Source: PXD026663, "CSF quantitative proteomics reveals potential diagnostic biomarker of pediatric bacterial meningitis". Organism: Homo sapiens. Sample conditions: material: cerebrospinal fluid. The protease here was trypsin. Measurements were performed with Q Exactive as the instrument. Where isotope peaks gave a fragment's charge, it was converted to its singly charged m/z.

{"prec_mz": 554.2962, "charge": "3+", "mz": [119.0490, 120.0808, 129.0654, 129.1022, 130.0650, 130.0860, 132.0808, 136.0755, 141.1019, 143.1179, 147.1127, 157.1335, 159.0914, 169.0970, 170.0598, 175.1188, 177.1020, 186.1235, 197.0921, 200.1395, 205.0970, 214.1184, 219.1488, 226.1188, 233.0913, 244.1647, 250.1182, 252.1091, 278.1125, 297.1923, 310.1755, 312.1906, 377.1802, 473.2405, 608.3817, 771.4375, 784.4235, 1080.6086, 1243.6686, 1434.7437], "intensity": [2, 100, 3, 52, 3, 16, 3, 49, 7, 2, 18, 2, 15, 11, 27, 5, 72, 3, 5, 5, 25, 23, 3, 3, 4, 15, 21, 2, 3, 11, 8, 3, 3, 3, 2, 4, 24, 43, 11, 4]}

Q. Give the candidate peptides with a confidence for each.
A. GFVNYPAKPTLYYK
Estimated confidence: 99%

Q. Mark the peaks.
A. immonium F at 120.0808, y1-H2O+ at 129.1022, y1-NH3+ at 130.0860, immonium Y at 136.0755, int PA-CO at 141.1019, y1+ at 147.1127, int PA at 169.0970, a2+ at 177.1020, int VN-CO at 186.1235, int AK at 200.1395, b2+ at 205.0970, int VN at 214.1184, int NY-CO at 250.1182, int NY at 278.1125, int PAK at 297.1923, y2+ at 310.1755, int PTL at 312.1906, int VNY at 377.1802, y3+ at 473.2405, y6+ at 784.4235, y9+ at 1080.6086, y10+ at 1243.6686